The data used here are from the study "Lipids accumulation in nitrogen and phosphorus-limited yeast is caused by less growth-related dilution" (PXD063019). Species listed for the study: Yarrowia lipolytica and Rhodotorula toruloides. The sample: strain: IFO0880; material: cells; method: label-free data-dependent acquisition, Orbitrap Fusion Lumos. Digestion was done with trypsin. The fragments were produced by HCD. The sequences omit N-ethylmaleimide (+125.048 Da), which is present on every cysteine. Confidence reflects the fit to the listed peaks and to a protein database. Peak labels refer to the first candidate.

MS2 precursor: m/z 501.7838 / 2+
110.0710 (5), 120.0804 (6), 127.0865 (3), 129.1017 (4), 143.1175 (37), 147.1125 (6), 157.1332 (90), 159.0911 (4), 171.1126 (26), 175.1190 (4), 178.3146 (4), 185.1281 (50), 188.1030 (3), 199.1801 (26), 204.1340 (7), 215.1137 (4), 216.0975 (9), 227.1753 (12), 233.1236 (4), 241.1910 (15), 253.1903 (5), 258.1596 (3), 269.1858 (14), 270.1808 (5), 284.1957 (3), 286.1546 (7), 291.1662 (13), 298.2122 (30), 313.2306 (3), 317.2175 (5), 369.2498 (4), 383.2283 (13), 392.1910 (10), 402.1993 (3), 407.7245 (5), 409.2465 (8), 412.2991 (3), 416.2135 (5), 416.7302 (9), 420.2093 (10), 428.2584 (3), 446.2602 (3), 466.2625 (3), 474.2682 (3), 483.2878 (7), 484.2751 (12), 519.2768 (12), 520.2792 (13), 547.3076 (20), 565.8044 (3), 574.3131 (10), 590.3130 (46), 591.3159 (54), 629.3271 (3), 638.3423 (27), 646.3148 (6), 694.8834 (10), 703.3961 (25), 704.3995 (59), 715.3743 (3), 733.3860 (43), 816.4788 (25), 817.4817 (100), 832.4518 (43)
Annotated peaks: y1 +K 147.1125, y2 +G 204.1340, y3 +I 317.2175, y4 +E 446.2602, y5 +T 547.3076, y6 +W 733.3860, y7 +V 832.4518, y7(2+) 416.7302, y8(2+) +V 466.2625, b2 +AV 171.1126, b3 +V 270.1808, y1-H2O 129.1017, y6-H2O 715.3743, y7-H2O(2+) 407.7245, a2 143.1175, Imm-W 159.0911
Likeliest peptide: AVVWTEIGK, almost certain
Calculated monoisotopic mass: 1001.5546 Da
Matched intensity: 22%
Backbone bonds with an ion: 8 of 8
Order taken from the database: none